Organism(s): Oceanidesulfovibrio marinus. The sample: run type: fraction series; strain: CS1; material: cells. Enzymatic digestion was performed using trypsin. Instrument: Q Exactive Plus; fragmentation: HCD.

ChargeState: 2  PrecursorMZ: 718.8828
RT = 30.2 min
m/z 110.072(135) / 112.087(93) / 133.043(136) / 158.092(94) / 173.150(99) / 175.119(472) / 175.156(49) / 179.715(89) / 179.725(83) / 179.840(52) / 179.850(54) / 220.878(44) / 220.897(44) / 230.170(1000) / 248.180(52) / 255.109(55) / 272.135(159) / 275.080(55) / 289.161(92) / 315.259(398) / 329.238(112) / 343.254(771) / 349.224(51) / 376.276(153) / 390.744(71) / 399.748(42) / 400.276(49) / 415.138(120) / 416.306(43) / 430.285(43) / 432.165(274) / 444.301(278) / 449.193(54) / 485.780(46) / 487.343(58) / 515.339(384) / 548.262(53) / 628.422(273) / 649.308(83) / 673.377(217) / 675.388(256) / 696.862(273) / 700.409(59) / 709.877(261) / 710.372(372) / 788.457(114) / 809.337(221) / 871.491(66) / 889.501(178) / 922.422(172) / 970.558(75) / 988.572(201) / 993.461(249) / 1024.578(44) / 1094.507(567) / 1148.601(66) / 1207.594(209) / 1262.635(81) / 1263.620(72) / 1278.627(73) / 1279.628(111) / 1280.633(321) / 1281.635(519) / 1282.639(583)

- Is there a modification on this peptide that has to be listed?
  Yes, the peptide is modified: a TMT 6/10/11-plex tag on the N-terminus, carbamidomethylation on C5 and carbamidomethylation on C8.

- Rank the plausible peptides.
  * [+229.1629]-LTAIC[+57.0215]TVC[+57.0215]NR: 99%

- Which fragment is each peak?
  230.170 = cleaved tag, 343.254 = b1, 1094.507 = y9, 175.119 = y1, 315.259 = a1, 515.339 = b3, 710.372 = parent-NH3^2+, 444.301 = b2, 432.165 = y3-NH3, 628.422 = b4, 709.877 = parent-H2O^2+, 993.461 = y8, 809.337 = y6, 988.572 = b7, 889.501 = b6, 922.422 = y7, 272.135 = y2-NH3, 133.043 = immonium C(cam), 788.457 = b5, 158.092 = y1-NH3, 112.087 = immonium R-NH3, 289.161 = y2, 649.308 = y5, 1262.635 = b9, 970.558 = b7-H2O, 1148.601 = b8, 871.491 = b6-H2O, 487.343 = a3, 275.080 = internal C[+57.0215]N, 449.193 = y3, 548.262 = y4, 416.306 = a2

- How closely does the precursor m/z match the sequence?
  A theoretical m/z of 718.8812 puts the error at +2.2 ppm.

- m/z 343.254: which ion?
  m/z 343.254 = b1; the first residue (L), charge 1+.